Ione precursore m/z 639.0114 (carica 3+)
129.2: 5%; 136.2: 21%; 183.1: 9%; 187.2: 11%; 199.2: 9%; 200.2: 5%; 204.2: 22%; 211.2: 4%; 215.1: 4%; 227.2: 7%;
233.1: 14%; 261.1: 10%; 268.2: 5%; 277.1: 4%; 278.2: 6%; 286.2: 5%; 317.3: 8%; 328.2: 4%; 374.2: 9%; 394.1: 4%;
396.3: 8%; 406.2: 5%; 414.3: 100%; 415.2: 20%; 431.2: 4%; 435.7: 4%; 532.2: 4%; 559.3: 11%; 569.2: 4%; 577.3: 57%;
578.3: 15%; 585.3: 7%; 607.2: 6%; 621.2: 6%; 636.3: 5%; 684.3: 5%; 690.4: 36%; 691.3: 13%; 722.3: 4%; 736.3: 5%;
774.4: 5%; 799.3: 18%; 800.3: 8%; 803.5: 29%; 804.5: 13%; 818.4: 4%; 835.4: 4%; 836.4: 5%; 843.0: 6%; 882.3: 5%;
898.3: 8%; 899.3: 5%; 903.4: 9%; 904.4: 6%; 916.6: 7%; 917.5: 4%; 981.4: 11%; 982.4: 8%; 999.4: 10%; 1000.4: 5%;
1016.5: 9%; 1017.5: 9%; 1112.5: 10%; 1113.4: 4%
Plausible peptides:
1. YNKYDDVTLLLYPLGK, confident
Mods: none; Formula: C91H139N19O26; Calculated monoisotopic mass: 1914.0139 Da; Explained intensity: 67%; Backbone bonds with an ion: 13 of 15; Protein match: Protein serine/threonine phosphatase (Tery_3509, Q10YS5); Neutral mass: 1914.012 Da
Annotation:
| m/z | ion |
|---|---|
| 204.2 | y2 |
| 261.1 | b2-NH3 |
| 278.2 | b2 |
| 317.3 | y3 |
| 396.3 | y4-H2O |
| 406.2 | b3 |
| 414.3 | y4 |
| 415.2 | y4 13C |
| 559.3 | y5-H2O or y10++ |
| 569.2 | b4 |
| 577.3 | y5 |
| 578.3 | y5 13C |
| 684.3 | b5 |
| 690.4 | y6 |
| 691.3 | y6 13C |
| 799.3 | b6 |
| 800.3 | b6 13C |
| 803.5 | y7 |
| 804.5 | y7 13C |
| 898.3 | b7 |
| 899.3 | b7 13C |
| 916.6 | y8 |
| 917.5 | y8 13C |
| 981.4 | b8-H2O |
| 999.4 | b8 |
| 1000.4 | b8 13C |
| 1017.5 | y9 |
| 1112.5 | b9 |
| 1113.4 | b9 13C |

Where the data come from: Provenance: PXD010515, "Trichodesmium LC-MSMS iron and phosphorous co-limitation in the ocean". Taxon: Trichodesmium erythraeum IMS101. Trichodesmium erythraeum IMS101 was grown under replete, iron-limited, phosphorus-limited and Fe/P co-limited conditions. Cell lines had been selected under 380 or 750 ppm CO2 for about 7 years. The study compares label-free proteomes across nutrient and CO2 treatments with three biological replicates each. Proteolysis: trypsin. Acquired on Orbitrap Fusion. Fragment m/z values are accurate only to about 0.5.